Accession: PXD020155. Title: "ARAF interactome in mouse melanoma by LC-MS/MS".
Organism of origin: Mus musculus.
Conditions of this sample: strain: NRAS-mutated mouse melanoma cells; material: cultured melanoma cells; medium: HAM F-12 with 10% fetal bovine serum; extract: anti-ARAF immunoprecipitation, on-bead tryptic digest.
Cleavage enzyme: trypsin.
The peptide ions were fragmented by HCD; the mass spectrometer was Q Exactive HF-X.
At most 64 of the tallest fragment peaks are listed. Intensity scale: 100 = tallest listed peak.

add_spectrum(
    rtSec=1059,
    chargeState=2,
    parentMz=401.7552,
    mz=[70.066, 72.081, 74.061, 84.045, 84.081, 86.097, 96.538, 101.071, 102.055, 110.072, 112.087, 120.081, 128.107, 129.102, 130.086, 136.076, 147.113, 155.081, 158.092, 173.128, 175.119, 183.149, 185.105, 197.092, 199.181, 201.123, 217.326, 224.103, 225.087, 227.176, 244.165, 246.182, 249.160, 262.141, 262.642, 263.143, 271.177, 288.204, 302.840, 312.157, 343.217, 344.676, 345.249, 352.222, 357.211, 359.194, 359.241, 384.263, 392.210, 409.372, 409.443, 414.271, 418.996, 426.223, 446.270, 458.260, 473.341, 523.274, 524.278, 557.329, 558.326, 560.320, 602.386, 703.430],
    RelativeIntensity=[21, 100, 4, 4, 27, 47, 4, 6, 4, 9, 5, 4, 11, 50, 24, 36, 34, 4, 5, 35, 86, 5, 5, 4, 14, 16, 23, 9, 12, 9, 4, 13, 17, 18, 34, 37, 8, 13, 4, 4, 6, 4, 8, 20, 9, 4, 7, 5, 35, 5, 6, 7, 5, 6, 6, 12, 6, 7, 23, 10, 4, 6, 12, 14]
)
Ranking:
  VTEKVVK (confidence 0.99)
PTMs: none
Backbone bonds with an ion: 6 of 6
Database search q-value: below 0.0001
Organism: Mus musculus
Observed mass: 801.496 Da
Stretches of unproven order: none
Annotated peaks: imm V (72.081); imm T (74.061); imm E-H2O (84.045); imm K-NH3 (84.081); imm E (102.055); y1-H2O (129.102); y1-NH3 (130.086); y1 (147.113); a2 (173.128); b2 (201.123); y2 (246.182); b3-H2O (312.157); y6-H2O(2+) (343.217); y3 (345.249); y6(2+) (352.222); internal-EKV (357.211); internal-TEK (359.194); b4 (458.260); y4 (473.341); b5 (557.329); y5 (602.386); y6 (703.430)